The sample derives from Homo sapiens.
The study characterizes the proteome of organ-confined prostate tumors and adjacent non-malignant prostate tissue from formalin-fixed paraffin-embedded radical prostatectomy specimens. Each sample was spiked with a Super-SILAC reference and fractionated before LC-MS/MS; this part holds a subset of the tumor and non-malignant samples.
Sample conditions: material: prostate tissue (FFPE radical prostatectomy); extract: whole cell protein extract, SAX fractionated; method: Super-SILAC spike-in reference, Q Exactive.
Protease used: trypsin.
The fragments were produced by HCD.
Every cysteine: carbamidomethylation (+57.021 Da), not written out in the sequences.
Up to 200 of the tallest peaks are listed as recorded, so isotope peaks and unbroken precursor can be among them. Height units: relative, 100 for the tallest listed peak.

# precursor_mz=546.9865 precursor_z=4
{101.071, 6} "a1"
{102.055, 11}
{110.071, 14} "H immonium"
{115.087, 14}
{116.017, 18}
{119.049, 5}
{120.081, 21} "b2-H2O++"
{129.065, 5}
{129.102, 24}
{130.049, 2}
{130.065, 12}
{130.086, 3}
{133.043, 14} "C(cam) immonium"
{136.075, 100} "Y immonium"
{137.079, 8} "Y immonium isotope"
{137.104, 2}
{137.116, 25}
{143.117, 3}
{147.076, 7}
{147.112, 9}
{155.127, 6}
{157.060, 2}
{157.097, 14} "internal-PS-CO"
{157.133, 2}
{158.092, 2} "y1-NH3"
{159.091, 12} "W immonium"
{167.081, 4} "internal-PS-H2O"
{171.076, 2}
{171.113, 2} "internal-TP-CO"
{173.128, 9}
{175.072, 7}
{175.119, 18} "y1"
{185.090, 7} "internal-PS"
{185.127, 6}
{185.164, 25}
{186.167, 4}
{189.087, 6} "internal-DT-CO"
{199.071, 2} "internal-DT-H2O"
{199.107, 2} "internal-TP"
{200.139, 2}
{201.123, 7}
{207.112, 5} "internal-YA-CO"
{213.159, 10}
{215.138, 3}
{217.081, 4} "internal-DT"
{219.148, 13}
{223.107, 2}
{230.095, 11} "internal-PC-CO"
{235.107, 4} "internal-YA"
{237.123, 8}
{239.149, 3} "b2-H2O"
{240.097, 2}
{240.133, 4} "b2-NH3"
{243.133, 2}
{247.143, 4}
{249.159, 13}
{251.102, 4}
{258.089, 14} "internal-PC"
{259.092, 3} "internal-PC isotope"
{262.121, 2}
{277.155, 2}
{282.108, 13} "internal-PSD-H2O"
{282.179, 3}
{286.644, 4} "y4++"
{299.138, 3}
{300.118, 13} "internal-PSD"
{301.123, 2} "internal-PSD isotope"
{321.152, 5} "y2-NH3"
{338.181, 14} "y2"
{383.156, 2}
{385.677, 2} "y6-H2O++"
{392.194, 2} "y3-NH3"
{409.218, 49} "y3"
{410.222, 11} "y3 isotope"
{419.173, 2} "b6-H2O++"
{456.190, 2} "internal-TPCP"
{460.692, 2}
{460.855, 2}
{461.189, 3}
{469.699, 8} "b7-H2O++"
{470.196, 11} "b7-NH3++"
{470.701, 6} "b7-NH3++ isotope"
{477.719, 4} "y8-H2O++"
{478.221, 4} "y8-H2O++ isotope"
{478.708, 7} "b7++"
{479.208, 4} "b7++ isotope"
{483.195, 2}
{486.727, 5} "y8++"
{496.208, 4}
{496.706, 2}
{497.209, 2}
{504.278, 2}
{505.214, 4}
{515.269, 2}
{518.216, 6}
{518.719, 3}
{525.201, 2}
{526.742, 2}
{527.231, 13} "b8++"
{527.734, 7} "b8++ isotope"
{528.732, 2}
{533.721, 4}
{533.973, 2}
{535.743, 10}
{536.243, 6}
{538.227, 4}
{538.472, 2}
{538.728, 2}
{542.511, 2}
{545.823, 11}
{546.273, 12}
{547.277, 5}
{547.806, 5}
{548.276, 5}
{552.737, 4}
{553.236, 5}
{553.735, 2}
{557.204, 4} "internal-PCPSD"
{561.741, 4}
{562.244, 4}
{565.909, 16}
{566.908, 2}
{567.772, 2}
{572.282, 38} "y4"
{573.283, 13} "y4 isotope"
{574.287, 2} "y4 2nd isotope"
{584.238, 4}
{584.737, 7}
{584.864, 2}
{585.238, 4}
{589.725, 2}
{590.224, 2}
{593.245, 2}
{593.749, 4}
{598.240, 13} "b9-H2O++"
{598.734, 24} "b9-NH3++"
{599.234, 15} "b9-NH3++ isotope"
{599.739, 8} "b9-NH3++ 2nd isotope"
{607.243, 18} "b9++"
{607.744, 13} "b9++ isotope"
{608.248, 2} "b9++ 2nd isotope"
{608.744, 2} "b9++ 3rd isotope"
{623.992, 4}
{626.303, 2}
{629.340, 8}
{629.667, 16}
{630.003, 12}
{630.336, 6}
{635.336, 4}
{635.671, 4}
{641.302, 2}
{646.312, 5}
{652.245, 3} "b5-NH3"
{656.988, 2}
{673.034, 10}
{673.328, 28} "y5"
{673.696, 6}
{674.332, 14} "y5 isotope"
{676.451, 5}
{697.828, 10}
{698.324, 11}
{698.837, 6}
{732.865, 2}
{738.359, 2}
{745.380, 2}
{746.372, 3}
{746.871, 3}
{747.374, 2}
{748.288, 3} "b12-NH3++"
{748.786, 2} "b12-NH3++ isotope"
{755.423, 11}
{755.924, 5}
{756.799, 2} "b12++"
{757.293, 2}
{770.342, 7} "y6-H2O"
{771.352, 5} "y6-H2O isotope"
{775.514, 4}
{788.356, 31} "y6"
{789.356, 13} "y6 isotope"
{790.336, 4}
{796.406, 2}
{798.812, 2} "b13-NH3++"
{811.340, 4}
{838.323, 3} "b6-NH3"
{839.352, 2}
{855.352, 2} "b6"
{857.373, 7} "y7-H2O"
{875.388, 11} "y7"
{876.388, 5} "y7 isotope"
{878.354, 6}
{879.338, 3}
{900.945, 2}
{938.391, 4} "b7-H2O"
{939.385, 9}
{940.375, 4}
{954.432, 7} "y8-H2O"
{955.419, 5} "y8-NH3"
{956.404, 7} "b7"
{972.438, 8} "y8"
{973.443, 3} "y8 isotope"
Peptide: QKCDHWTPCPSDTYAYR
How sure: firm
PTMs: only the fixed ones
Chemical formula: C94H133N27O30S2
Mass error: +0.7 ppm
Protein: Protein FAM3B (FAM3B, P58499)
Observed mass: 2183.917 Da
Residues the ladder does not order: Q1-W6